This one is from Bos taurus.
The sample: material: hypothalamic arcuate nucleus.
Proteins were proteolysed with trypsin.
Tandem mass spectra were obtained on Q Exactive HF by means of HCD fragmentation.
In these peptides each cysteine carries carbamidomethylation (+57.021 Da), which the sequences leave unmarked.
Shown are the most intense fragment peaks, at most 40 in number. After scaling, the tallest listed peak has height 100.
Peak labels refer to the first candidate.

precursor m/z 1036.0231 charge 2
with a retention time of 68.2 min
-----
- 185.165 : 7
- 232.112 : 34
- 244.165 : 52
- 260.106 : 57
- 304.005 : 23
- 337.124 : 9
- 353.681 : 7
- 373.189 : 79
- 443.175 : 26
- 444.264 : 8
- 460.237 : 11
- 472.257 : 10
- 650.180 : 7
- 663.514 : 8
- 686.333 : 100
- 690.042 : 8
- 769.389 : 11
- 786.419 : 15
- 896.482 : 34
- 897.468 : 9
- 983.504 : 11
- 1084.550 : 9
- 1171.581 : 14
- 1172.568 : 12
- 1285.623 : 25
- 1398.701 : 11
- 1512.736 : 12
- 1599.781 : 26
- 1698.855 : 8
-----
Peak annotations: 686.333 is y6, 373.189 is b3, 260.106 is b2, 244.165 is y2, 232.112 is a2, 443.175 is PETD internal, 1599.781 is y15, 1285.623 is y12, 786.419 is b7, 1171.581 is y11, 1398.701 is y13, 460.237 is y4, 983.504 is y9, 769.389 is b7-NH3, 472.257 is b4, 1084.550 is y10, 897.468 is y17-H2O++, 1698.855 is y16, 444.264 is a4
Peptide: CVLVSNLNSTSPIPETDPK, probability 99%
PTMs: only the fixed ones
Molecular formula: C88H147N23O32S
Mass error: +0.6 ppm
Bond coverage: 11 of 18
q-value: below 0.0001
Source protein: Fatty acid synthase (FASN, Q71SP7)
Protein's organism: Bos taurus
Order taken from the database: C1-V2, S5-N6, S11-I13, P14-E15, T16-D17, P18-K19